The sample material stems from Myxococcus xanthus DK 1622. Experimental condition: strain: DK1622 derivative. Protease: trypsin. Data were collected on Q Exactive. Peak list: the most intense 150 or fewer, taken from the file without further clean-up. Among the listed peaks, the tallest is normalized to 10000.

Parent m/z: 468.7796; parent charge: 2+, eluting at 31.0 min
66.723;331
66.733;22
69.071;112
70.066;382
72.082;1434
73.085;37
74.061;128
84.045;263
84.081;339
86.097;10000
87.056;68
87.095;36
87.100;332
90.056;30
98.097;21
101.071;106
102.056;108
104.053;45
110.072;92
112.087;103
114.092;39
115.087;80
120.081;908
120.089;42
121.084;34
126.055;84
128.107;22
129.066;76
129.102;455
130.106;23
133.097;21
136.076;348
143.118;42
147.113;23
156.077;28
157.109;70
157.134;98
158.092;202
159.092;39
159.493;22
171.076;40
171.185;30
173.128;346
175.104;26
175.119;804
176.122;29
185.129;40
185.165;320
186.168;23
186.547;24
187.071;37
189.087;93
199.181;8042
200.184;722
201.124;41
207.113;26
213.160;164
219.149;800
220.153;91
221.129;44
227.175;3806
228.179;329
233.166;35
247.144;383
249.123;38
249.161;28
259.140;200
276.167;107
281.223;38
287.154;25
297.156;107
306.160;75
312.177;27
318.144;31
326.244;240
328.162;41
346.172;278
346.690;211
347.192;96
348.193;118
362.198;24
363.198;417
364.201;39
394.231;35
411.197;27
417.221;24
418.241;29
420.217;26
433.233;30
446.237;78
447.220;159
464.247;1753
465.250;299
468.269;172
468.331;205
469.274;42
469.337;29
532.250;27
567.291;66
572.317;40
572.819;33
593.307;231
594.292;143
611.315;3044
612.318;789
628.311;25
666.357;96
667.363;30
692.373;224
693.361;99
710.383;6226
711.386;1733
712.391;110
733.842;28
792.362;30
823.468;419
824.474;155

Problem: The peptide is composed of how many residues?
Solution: Length: 8 residues.

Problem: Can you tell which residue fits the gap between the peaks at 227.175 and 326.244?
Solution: A difference of 99.069 is observed; it matches valine (V), residue mass 99.068.

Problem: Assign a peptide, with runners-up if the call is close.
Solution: {"LIVFTSTR": "confident, 99%"}

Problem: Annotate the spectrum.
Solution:
  86.097 immonium L/I
  199.181 a2
  710.383 y6
  227.175 b2
  611.315 y5
  464.247 y4
  711.386 y6 13C
  72.082 immonium V
  120.081 immonium F
  175.119 y1
  219.149 VF-CO internal
  612.318 y5 13C
  200.184 a2 13C
  823.468 y7
  363.198 y3
  247.144 VF internal
  87.100 immonium L/I 13C
  228.179 b2 13C
  185.165 IV-CO internal
  465.250 y4 13C
  346.172 y3-NH3
  326.244 b3
  593.307 y5-H2O
  692.373 y6-H2O
  346.690 y6-H2O²⁺
  158.092 y1-NH3
  259.140 y2-NH3
  213.160 IV internal
  447.220 y4-NH3
  824.474 y7 13C
  594.292 y5-NH3
  74.061 immonium T
  348.193 VFT internal
  712.391 y6 13C2
  297.156 y5-H2O²⁺
  276.167 y2
  112.087 immonium R-NH3
  693.361 y6-NH3
  347.192 y6-H2O²⁺ 13C
  189.087 TS internal
  220.153 VF-CO internal 13C
  446.237 y4-H2O
  306.160 y5²⁺
  157.109 y1-H2O
  221.129 FT-CO internal
  171.076 TS-H2O internal
  364.201 y3 13C
  249.123 FT internal
  73.085 immonium V 13C
  121.084 immonium F 13C
  176.122 y1 13C
  186.168 IV-CO internal 13C

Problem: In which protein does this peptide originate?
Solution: Tol-Pal system protein TolB (tolB, Q1D0D0), residues 386 to 393.

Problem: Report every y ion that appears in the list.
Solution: y1, y2, y3, y4, y5, y6 and y7.